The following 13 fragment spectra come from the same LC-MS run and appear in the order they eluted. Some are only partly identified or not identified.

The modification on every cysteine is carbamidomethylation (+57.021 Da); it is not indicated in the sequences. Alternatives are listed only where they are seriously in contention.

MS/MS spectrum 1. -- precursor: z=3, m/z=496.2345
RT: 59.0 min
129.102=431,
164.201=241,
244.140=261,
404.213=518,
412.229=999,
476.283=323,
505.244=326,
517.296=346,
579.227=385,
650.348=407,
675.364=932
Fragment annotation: 404.213 (y4), 517.296 (y5 +I), 675.364 (y7 +GT), 244.140 (b2 +RS), 129.102 (y1-18), 412.229 (b4-98), 579.227 (b5-18)
Possible peptides:
1. RSS[Phospho]VSSQGTIGAEK | 70%
2. RS[Phospho]SVSSQGTIGAEK | 10%
3. another sequence or form | 20%
Precursor neutral mass: 1485.682 Da

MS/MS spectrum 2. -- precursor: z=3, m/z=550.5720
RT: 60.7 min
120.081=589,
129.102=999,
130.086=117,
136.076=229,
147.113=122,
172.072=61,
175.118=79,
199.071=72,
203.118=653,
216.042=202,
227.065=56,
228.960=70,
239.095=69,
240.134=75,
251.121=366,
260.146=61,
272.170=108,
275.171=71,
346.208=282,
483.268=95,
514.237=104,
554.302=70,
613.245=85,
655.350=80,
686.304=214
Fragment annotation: 147.113 (y1 +K), 275.171 (y3 +GA), 346.208 (y4 +A), 483.268 (y5 +H), 554.302 (y6 +A), 655.350 (y7 +T), 686.304 (y12^2), 129.102 (y1-18), 130.086 (y1-17), 613.245 (y11-18^2), 251.121 (a2), 120.081 (Imm-F), 136.076 (Imm-Y), 216.042 (Imm-Y(ph))
Possible peptides:
1. FMKEDTY[Phospho]TAHAGAK | 50%
2. FMKEDT[Phospho]YTAHAGAK | 45%
Precursor neutral mass: 1648.694 Da

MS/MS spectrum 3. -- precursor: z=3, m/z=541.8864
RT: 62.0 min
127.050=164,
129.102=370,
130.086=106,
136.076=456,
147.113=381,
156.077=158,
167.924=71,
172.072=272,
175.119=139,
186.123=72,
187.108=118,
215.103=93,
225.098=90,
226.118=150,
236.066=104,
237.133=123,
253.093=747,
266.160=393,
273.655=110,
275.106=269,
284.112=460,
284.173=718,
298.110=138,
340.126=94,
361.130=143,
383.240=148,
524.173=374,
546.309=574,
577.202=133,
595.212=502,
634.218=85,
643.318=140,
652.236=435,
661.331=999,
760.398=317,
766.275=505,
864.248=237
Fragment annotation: 147.113 (y1 +K), 284.173 (y2 +H), 383.240 (y3 +V), 273.655 (y4^2 +Y), 661.331 (y5 +D), 760.398 (y6 +V), 253.093 (b2 +DH), 127.050 (b2^2), 340.126 (b3 +S), 864.248 (b8), 129.102 (y1-18), 130.086 (y1-17), 266.160 (y2-18), 643.318 (y5-18), 524.173 (b5-98), 595.212 (b6-98), 298.110 (b6-98^2), 652.236 (b7-98), 766.275 (b8-98), 225.098 (a2), 172.072 (internal GN), 187.108 (internal VD-28), 215.103 (internal VD), 237.133 (internal VH), 136.076 (Imm-Y)
Possible peptides:
1. DHSDS[Phospho]AGNVDYVHK | 85%
2. DHS[Phospho]DSAGNVDYVHK | 10%
Modified residues: phosphorylation on S5
Chemical formula: C64H95N20O28P
Calculated mass: 1622.6362 Da
Precursor neutral mass: 1622.637 Da

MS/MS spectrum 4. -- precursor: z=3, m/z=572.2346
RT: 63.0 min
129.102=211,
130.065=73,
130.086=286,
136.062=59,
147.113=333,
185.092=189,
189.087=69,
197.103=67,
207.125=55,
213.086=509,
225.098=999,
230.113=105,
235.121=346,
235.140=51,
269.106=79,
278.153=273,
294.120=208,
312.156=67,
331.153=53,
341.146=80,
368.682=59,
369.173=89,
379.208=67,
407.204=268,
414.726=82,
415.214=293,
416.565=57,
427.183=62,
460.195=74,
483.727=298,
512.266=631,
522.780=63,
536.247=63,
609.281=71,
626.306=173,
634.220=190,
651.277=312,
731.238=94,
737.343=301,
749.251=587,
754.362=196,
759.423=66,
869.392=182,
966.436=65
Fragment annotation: 147.113 (y1 +K), 278.153 (y2 +M), 415.214 (y3 +H), 512.266 (y4 +P), 626.306 (y5 +N), 754.362 (y6 +Q), 869.392 (y7 +D), 966.436 (y8 +P), 483.727 (y8^2), 225.098 (b2 +SH), 634.220 (b5 +S[Phospho]LE), 749.251 (b6 +D), 129.102 (y1-18), 130.086 (y1-17), 609.281 (y5-17), 737.343 (y6-17), 369.173 (y6-17^2), 294.120 (b3-98), 407.204 (b4-98), 536.247 (b5-98), 651.277 (b6-98), 731.238 (b6-18), 197.103 (a2), 185.092 (internal DP-28), 207.125 (internal PH-28), 213.086 (internal DP), 235.121 (internal PH), 269.106 (internal HM), 341.146 (internal PDQ)
Possible peptides:
1. SHS[Phospho]LEDPDQNPHMK | 95%
Modified residues: phosphorylation on S3
Chemical formula: C67H104N21O28PS
Calculated mass: 1713.6818 Da
Precursor neutral mass: 1713.682 Da

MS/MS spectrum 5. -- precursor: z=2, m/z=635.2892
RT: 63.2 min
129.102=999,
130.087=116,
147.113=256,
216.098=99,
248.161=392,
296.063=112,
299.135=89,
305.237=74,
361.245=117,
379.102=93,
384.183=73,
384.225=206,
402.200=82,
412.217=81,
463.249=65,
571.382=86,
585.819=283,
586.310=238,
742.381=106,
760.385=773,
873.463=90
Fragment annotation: 147.113 (y1 +K), 248.161 (y2 +T), 463.249 (y5 +GSA), 760.385 (y8 +PAE), 873.463 (y9 +L), 296.063 (b2 +S[Phospho]Q), 129.102 (y1-18), 130.087 (y1-17), 742.381 (y8-18), 299.135 (b3-98), 379.102 (b3-18), 412.217 (b4-98), 586.310 (precursor-98^2), 216.098 (internal GSA)
Possible peptides:
1. S[Phospho]QTLPAEGSATK | 85%
2. SQT[Phospho]LPAEGSATK | 15%
Modified residues: phosphorylation on S1
Chemical formula: C49H85N14O23P
Calculated mass: 1268.5650 Da
Precursor neutral mass: 1268.564 Da

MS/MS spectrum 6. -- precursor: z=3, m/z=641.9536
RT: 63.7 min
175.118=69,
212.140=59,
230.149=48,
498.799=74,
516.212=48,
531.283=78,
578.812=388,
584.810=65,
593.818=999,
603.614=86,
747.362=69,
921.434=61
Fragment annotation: 175.118 (y1 +R), 531.283 (y5), 747.362 (y7 +SE), 921.434 (y9 +SS), 230.149 (b2 +KT), 212.140 (b2-18)
Possible peptides:
1. KTT[Phospho]PKTS[Phospho]VSSSEGDIAR | 20%
2. KTT[Phospho]PKT[Phospho]SVSSSEGDIAR | 10%
3. KTT[Phospho]PKTSVSS[Phospho]SEGDIAR | 10%
4. KTT[Phospho]PKTSVS[Phospho]SSEGDIAR | 10%
5. another sequence or form | 50%
Precursor neutral mass: 1922.839 Da

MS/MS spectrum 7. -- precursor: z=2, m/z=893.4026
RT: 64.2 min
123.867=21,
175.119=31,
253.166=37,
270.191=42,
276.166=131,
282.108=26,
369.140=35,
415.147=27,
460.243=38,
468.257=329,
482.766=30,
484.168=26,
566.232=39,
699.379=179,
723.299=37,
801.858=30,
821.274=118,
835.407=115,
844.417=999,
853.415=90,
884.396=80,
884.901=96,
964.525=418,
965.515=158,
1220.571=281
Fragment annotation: 175.119 (y1 +R), 276.166 (y2 +T), 1220.571 (y11), 270.191 (b2 +LR), 566.232 (b4 +ES[Phospho]), 253.166 (b2-17), 468.257 (b4-98), 844.417 (precursor-98^2), 884.396 (precursor-18^2), 884.901 (precursor-18^2+i)
Possible peptides:
1. LRES[Phospho]PNETVTSSETR | 90%
Modified residues: phosphorylation on S4
Chemical formula: C68H117N22O32P
Calculated mass: 1784.7942 Da
Precursor neutral mass: 1784.791 Da

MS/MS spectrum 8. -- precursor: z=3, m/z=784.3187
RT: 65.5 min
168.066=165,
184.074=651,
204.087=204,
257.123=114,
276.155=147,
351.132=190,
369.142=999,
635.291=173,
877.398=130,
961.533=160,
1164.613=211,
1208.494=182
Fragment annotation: 276.155 (y2 +EK), 635.291 (y5 +TEE), 877.398 (y7 +EL), 1208.494 (y10 +TDD)
Possible peptides:
1. S[Phospho]TSQNSNTDKTDDELTEEEK | 15%
2. STS[Phospho]QNSNTDKTDDELTEEEK | 15%
3. ST[Phospho]SQNSNTDKTDDELTEEEK | 10%
4. STSQNS[Phospho]NTDKTDDELTEEEK | 5%
5. another sequence or form | 55%
Precursor neutral mass: 2349.934 Da

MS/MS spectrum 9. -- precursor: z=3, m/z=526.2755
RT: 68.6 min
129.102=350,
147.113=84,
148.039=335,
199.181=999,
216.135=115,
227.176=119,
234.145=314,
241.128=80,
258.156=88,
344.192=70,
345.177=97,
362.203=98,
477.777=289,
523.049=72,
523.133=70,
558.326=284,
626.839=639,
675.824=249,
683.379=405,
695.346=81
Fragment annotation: 147.113 (y1 +K), 234.145 (y2 +S), 362.203 (y3 +Q), 558.326 (y5 +PV), 675.824 (y12^2), 227.176 (b2 +LL), 129.102 (y1-18), 216.135 (y2-18), 344.192 (y3-18), 345.177 (y3-17), 626.839 (y12-98^2), 683.379 (y13-98^2), 199.181 (a2), 258.156 (internal TR)
Possible peptides:
1. LLTRPEAAS[Phospho]PVQSK | 85%
2. LLT[Phospho]RPEAASPVQSK | 5%
Modified residues: phosphorylation on S9
Chemical formula: C65H114N19O24P
Calculated mass: 1575.8022 Da
Precursor neutral mass: 1575.805 Da

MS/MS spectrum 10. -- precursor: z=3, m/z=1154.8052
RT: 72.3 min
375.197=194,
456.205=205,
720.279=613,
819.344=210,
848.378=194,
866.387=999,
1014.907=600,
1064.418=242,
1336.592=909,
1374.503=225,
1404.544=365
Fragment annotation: 375.197 (y3 +EAR), 720.279 (y6 +DDD), 819.344 (y7 +V), 866.387 (b8), 1336.592 (b13), 1404.544 (y12-98), 1014.907 (y19-98^2), 848.378 (b8-18)
Possible peptides:
1. FGHNPQNAPQSSAPAGAEAQES[Phospho]EEEVDDDEAR | 60%
2. another sequence or form | 40%
Precursor neutral mass: 3461.394 Da

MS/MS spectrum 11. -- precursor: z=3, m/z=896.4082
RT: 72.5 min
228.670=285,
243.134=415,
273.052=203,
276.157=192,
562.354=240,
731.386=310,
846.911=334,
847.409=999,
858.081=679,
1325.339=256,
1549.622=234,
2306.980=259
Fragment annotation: 276.157 (y2 +EK), 731.386 (y6), 243.134 (b2 +LE)
Possible peptides:
1. LEIEKDTAGAATETDETT[Phospho]PKTEEK | 30%
2. LEIEKDTAGAATET[Phospho]DETTPKTEEK | 5%
3. LEIEKDTAGAAT[Phospho]ETDETTPKTEEK | 5%
4. LEIEKDT[Phospho]AGAATETDETTPKTEEK | 5%
5. another sequence or form | 55%
Precursor neutral mass: 2686.203 Da

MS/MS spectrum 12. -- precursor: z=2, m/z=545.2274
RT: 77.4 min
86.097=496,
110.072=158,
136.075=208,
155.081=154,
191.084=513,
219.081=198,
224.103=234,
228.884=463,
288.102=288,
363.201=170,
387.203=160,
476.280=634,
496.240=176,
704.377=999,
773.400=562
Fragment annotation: 476.280 (y4), 704.377 (y6 +PM), 219.081 (b2 +M[Oxidation]A), 773.400 (y7-98), 387.203 (y7-98^2), 155.081 (b2-64), 288.102 (b3-98), 191.084 (a2), 496.240 (precursor-98^2), 86.097 (Imm-L/I)
Possible peptides:
1. M[Oxidation]AS[Phospho]PMSTLR | 90%
Modified residues: oxidation on M1 and phosphorylation on S3
Chemical formula: C40H73N12O17PS2
Calculated mass: 1088.4396 Da
Precursor neutral mass: 1088.440 Da

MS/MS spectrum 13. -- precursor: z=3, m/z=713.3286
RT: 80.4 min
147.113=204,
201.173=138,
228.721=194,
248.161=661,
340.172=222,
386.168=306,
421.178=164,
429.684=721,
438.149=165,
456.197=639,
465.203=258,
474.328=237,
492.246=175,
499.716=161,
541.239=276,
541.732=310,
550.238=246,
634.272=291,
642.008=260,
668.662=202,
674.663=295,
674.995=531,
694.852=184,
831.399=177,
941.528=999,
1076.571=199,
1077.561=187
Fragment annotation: 147.113 (y1 +K), 248.161 (y2 +T), 474.328 (y4 +LL), 941.528 (y9), 438.149 (b3 +NRS[Phospho]), 634.272 (b5 +PV), 386.168 (b6^2 +H), 429.684 (b7^2 +S), 465.203 (b8^2 +A), 340.172 (b3-98), 456.197 (b8-18^2), 499.716 (b9-98^2), 550.238 (b10-98^2)
Possible peptides:
1. NRS[Phospho]PVHSAS[Phospho]TPTGPDLLTK | 45%
2. NRS[Phospho]PVHSAST[Phospho]PTGPDLLTK | 30%
3. NRS[Phospho]PVHS[Phospho]ASTPTGPDLLTK | 25%
Precursor neutral mass: 2136.964 Da

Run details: The specimen is from Caenorhabditis elegans. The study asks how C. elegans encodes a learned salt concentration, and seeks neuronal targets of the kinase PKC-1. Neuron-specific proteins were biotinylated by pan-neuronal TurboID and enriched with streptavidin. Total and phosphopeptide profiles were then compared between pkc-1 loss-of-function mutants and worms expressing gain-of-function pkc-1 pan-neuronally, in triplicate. Young adult worms sonicated in PTS buffer; biotinylated proteins enriched on streptavidin agarose; reduced, alkylated, trypsin digested, detergent removed, C18 desalted. Sample details: material: whole animals, neuronal proteins labelled by TurboID; genotype: pkc-1(nj3) loss of function; pan-neuronal TurboID; time: young adult; extract: streptavidin-enriched proteins, phosphopeptides. The digesting enzyme was trypsin. MS/MS on Q Exactive HF, fragmentation by HCD.